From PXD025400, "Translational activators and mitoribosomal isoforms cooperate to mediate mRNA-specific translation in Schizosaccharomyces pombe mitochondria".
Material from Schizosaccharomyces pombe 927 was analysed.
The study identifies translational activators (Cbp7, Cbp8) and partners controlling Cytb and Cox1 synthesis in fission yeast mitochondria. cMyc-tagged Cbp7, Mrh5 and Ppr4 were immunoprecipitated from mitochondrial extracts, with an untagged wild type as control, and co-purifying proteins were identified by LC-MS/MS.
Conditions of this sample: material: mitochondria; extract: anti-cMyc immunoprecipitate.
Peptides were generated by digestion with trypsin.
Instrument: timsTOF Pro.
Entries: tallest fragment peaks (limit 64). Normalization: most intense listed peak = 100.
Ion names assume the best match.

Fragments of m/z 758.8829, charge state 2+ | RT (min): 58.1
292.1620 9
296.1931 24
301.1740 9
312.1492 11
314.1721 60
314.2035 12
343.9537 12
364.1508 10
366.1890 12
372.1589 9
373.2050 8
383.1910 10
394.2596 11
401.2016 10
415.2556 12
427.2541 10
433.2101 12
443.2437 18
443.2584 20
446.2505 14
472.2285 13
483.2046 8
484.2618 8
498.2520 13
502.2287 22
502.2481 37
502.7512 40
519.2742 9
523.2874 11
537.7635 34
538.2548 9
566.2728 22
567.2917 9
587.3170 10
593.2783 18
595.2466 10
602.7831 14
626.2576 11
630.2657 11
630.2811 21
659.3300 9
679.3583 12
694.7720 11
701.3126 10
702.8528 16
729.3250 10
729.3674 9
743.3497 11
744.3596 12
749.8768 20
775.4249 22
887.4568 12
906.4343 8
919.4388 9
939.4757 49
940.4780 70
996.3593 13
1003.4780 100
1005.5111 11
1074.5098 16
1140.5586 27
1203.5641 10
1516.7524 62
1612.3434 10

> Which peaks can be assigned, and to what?
630.2811 y5, 743.3497 y6, 906.4343 y7, 1003.4780 y8, 502.2481 y8(2+), 1074.5098 y9, 537.7635 y9(2+), 1203.5641 y10, 314.2035 b3, 443.2437 b4, 939.4757 y8-CH4SO, 593.2783 y10-H2O(2+), 296.1931 b3-H2O, 415.2556 a4, 749.8768 precursor-H2O(2+), 1516.7524 precursor, 314.1721 internal LEA, 401.2016 internal SLEA, 502.7512 y8(2+) M+1

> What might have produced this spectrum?
LSLEAPYINHGM[Oxidation]R (confident)

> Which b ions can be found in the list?
b3 and b4.

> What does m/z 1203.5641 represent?
That peak, m/z 1203.5641, is y10: the last 10 residues (EAPYINHGMR), charge 1+.